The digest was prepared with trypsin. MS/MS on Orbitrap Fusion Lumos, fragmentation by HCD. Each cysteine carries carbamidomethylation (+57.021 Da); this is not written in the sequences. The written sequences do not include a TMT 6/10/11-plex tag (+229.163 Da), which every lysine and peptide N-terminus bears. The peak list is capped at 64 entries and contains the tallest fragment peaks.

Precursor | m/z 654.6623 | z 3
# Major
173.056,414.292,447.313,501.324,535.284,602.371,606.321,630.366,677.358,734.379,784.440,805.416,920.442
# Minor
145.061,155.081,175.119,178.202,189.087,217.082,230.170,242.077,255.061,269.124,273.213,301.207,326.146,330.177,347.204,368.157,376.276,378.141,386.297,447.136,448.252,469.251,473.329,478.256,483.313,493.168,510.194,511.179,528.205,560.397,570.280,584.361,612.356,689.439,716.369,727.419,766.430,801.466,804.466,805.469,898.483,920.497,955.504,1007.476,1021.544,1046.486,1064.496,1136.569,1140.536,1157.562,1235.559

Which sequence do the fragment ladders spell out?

The precursor is at m/z 654.6623, its charge is 3+, and its neutral mass is 1960.965 Da.

y series from the C-terminal end, starting value H2O + H+ (19.018):
y1 175.119: +156.101 = R
y3 347.204: +172.085 = a gap consistent with A + T
y4 448.252: +101.048 = T
y5 535.284: +87.032 = S
y6 606.321: +71.037 = A
y7 677.358: +71.037 = A
y8 734.379: +57.021 = G
y9 805.416: +71.037 = A
y10 920.442: +115.026 = D
y11 1007.476: +87.034 = S
y12 1064.496: +57.020 = G
y14 1235.559: +171.063 = a gap consistent with G + N
The last y ion falls 726.41 short of MH+, which corresponds to unidentified residues

b ions: N-terminus first, starting mass one proton (1.007):
b1 301.207: +300.200 = A with the terminal +229.16
b2 414.292: +113.085 = L/I
b3 501.324: +87.032 = S
b4 630.366: +129.042 = E
b5 727.419: +97.053 = P
b6 784.440: +57.021 = G
b7 898.483: +114.043 = N
b8 955.504: +57.021 = G
b10 1157.562: +202.058 = a gap consistent with A + M, or D + S

Reading, N- to C-terminus: ALSEPGNGSDAGAAST{172.085}R (unresolved stretches are given as masses). Read L as L or I.

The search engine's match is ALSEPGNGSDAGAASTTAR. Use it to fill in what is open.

172.085 = TA (calculated 172.085)
The peptide's calculated mass is 1960.965 Da.

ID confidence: very high, 99%
Peak assignments: 630.37: b(4), 734.38: y(8), 805.42: y(9), 606.32: y(6), 602.37: a(4), 920.44: y(10), 501.32: b(3), 784.44: b(6), 535.28: y(5), 677.36: y(7), 414.29: b(2), 612.36: b(4)-H2O, 1064.50: y(12), 898.48: b(7), 301.21: b(1), 1007.48: y(11), 269.12: PGN internal, 483.31: b(3)-H2O, 175.12: y(1), 230.17: cleaved tag, 528.21: PGNGSD internal, 448.25: y(4), 766.43: b(6)-H2O, 326.15: PGNG internal, 955.50: b(8), 155.08: PG internal, 145.06: GS internal, 727.42: b(5), 1235.56: y(14), 473.33: a(3), 716.37: y(8)-H2O, 1157.56: b(10), 1140.54: b(10)-NH3, 386.30: a(2), 1046.49: y(12)-H2O, 273.21: a(1), 217.08: SE internal, 347.20: y(3), 330.18: y(3)-NH3, 189.09: ST internal